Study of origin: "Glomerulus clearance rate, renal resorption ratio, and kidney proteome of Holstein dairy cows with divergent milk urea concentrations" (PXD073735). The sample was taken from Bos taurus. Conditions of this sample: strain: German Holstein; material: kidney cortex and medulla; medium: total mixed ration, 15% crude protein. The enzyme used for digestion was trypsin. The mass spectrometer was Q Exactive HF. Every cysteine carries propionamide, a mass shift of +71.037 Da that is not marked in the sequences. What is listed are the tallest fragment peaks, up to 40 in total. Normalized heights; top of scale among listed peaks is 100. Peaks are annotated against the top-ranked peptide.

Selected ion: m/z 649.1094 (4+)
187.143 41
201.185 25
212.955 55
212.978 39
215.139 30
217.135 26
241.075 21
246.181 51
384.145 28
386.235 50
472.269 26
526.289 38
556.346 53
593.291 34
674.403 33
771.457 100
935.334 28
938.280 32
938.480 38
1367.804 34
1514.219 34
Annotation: 246.181 is y2 | 674.403 is y6 | 771.457 is y7 | 386.235 is y7^2+ | 556.346 is b5 | 526.289 is internal PSLLD
Possible identities: {"SKNILYMASETIKELTPSLLDVK": "60%", "something else": "40%"}
Precursor neutral mass: 2592.408 Da